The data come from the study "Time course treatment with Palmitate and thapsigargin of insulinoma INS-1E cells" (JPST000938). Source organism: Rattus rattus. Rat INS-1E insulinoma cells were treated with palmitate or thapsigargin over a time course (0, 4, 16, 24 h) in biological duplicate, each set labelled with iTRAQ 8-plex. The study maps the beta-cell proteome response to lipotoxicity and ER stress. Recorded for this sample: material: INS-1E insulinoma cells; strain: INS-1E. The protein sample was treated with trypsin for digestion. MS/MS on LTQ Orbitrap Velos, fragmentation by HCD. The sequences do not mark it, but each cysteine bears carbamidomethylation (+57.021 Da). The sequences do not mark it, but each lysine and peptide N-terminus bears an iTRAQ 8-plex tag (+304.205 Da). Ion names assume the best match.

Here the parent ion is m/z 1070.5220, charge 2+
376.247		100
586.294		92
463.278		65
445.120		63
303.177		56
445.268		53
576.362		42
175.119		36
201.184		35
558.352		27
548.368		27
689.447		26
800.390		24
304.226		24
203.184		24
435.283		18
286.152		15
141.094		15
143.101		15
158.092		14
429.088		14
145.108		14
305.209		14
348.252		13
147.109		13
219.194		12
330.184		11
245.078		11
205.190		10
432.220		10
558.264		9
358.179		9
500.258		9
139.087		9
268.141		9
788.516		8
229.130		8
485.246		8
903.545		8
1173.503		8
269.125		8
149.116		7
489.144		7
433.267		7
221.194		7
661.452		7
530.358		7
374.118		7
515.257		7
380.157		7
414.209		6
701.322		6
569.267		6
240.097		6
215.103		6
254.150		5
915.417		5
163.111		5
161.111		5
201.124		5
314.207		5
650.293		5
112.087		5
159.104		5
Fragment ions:
y1 175.119
y2 303.177
y3 432.220
y5 650.293
b1 376.247
b2 463.278
b3 576.362
b4 689.447
b5 788.516
b6 903.545
y1-NH3 158.092
y2-NH3 286.152
y3-H2O 414.209
y4-CH4SO 515.257
y5-CH4SO 586.294
y6-CH4SO 701.322
y7-CH4SO 800.390
y8-CH4SO 915.417
y10-CH4SO 1173.503
b2-H2O 445.268
b3-H2O 558.352
a1 348.252
a2 435.283
a3 548.368
a4 661.452
internal SL 201.124
internal VD 215.103
internal DE 245.078
internal SLL 314.207
internal DEE 374.118
internal DEED 489.144
imm R-NH3 112.087
whole tag 305.209
Suggested sequence: ASLLVDEEDVDAM(+15.99)EQR, probability 99%
Calculated monoisotopic mass: 2139.0308 Da
Precursor error: -0.6 ppm
Matched intensity: 66%
Backbone bonds with an ion: 10 of 15
Neutral mass: 2139.029 Da